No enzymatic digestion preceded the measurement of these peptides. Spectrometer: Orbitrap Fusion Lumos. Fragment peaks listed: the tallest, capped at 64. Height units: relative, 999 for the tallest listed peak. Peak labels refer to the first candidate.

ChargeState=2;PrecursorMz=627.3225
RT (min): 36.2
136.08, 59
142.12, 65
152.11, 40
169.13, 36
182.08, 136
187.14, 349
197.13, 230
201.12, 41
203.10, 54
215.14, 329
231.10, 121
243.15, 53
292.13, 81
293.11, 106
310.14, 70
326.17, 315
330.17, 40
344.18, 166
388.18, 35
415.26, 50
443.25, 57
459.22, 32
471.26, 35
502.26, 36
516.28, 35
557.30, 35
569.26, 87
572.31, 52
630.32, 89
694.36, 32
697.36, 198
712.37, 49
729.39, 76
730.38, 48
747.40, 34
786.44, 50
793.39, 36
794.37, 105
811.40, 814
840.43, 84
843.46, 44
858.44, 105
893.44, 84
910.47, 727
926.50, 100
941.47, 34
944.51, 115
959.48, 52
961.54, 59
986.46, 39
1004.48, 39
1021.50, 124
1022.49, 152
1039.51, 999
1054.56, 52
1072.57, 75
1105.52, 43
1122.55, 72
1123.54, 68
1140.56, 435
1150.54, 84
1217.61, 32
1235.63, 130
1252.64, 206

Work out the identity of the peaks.
| m/z | ion |
|---|---|
| 136.08 | imm Y |
| 182.08 | y1 |
| 187.14 | a2 |
| 197.13 | b2-18 |
| 203.10 | int TE-28 |
| 215.14 | b2 |
| 231.10 | int TE |
| 243.15 | int NK |
| 292.13 | y2-18 |
| 293.11 | y2-17 |
| 310.14 | y2 |
| 326.17 | b3-18 |
| 330.17 | int TEV |
| 344.18 | b3 |
| 388.18 | int TGTQ |
| 415.26 | a4 |
| 443.25 | b4 |
| 471.26 | int EVNK |
| 557.30 | b5 |
| 569.26 | y5 |
| 697.36 | y6 |
| 786.44 | b7 |
| 793.39 | y7-18 |
| 794.37 | y7-17 |
| 811.40 | y7 |
| 843.46 | b8 |
| 893.44 | y8-17 |
| 910.47 | y8 |
| 926.50 | b9-18 |
| 944.51 | b9 |
| 1021.50 | y9-18 |
| 1022.49 | y9-17 |
| 1039.51 | y9 |
| 1054.56 | b10-18 |
| 1072.57 | b10 |
| 1122.55 | y10-18 |
| 1123.54 | y10-17 |
| 1140.56 | y10 |

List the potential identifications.
LTEVNKTGTQY [99%]

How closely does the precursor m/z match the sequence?
The error is +0.4 ppm relative to the theoretical m/z of 627.3222.

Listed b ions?
b2, b3, b4, b5, b7, b8, b9 and b10.

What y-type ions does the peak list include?
y1, y2, y5, y6, y7, y8, y9 and y10.